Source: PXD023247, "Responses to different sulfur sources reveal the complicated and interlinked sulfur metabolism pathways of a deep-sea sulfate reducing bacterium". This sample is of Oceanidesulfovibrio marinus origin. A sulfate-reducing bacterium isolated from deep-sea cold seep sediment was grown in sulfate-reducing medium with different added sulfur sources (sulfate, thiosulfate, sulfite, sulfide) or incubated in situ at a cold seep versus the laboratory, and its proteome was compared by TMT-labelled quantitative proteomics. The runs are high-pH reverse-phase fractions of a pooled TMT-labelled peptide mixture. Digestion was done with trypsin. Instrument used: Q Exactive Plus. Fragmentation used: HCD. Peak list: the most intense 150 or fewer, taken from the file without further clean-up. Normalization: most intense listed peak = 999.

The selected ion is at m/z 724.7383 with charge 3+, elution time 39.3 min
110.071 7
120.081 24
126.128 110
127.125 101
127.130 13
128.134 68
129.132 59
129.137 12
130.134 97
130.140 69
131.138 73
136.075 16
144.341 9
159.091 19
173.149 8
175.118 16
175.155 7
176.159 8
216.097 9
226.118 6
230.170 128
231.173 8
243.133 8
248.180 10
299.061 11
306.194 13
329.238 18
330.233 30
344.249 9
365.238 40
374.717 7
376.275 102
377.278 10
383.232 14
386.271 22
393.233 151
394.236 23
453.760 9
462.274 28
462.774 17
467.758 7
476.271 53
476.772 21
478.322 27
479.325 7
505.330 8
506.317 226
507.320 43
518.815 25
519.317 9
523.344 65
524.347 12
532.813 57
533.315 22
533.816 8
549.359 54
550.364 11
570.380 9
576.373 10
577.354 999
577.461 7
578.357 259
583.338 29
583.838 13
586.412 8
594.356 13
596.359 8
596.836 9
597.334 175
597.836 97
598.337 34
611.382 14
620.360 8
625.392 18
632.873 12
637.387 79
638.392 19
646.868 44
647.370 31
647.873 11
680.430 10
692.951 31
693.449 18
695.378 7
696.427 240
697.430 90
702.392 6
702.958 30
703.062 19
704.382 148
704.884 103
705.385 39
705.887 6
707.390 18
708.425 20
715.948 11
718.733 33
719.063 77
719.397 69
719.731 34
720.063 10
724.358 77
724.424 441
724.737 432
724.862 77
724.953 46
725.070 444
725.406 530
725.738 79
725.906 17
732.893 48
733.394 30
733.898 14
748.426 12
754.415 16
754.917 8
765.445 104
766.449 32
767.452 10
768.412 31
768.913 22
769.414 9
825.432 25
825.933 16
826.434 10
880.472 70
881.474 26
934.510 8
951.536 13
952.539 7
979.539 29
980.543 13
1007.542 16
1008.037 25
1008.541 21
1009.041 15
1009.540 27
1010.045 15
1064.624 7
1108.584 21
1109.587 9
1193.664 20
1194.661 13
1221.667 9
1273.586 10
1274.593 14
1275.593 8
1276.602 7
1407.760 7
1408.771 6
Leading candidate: [TMT6plex]-RPQPGWLEVDGANFK[TMT6plex] 0.99
Modified residues: a TMT 6/10/11-plex tag on the N-terminus and a TMT 6/10/11-plex tag on K15
Chemical formula: C94[13C]8H156N24[15N]2O26
Calculated monoisotopic mass: 2171.1893 Da
Mass error: +1.7 ppm
Share of listed intensity explained: 57%
From protein: Small ribosomal subunit protein uS4 (rpsD, A0A6P1ZCP6)
Protein positions: 167-181
Species: Oceanidesulfovibrio marinus
Measured neutral mass: 2171.193 Da
Order not shown by the fragments: P2-Q3, P4-G5
Peak identities: 376.275 y1 +K[TMT6plex], 523.344 y2 +F, 637.387 y3 +N, 880.472 y6 +DGA, 979.539 y7 +V, 1108.584 y8 +E, 1221.667 y9 +L, 386.271 b1 +[TMT6plex]-R, 611.382 b3 +PQ, 306.194 b3 2+, 383.232 b5 2+ +PG, 951.536 b6 +W, 476.271 b6 2+, 1064.624 b7 +L, 532.813 b7 2+, 1193.664 b8 +E, 597.334 b8 2+, 646.868 b9 2+ +V, 1407.760 b10 +D, 704.382 b10 2+, 732.893 b11 2+ +G, 768.412 b12 2+ +A, 825.432 b13 2+ +N, 505.330 y2-H2O, 506.317 y2-NH3, 620.360 y3-NH3, 594.356 b3-NH3, 748.426 b5-NH3, 374.717 b5-NH3 2+, 934.510 b6-NH3, 467.758 b6-NH3 2+, 695.378 b10-H2O 2+, 718.733 prec-H2O 3+, 719.063 prec-NH3 3+, 724.737 prec 3+, 226.118 int PQ, 243.133 int LE, 120.081 imm(F), 159.091 imm(W), 230.170 cleaved tag, 126.128 reporter, 127.125 reporter, 127.130 reporter, 128.134 reporter, 129.132 reporter, 129.137 reporter, 130.134 reporter, 130.140 reporter, 131.138 reporter, 231.173 cleaved tag iso1, 377.278 y1 iso1, 476.772 b6 2+ iso1, 507.320 y2-NH3 iso1, 524.347 y2 iso1, 533.315 b7 2+ iso1, 533.816 b7 2+ iso2, 597.836 b8 2+ iso1, 598.337 b8 2+ iso2, 638.392 y3 iso1, 647.370 b9 2+ iso1, 647.873 b9 2+ iso2, 704.884 b10 2+ iso1, 705.385 b10 2+ iso2, 705.887 b10 2+ iso3, 719.397 prec-NH3 3+ iso1, 719.731 prec-NH3 3+ iso2, 720.063 prec-NH3 3+ iso3, 725.070 prec 3+ iso1, 725.406 prec 3+ iso2, 725.738 prec 3+ iso3, 733.394 b11 2+ iso1, 733.898 b11 2+ iso2, 768.913 b12 2+ iso1, 769.414 b12 2+ iso2, 825.933 b13 2+ iso1, 826.434 b13 2+ iso2, 881.474 y6 iso1, 952.539 b6 iso1, 980.543 y7 iso1, 1109.587 y8 iso1, 1194.661 b8 iso1, 1408.771 b10 iso1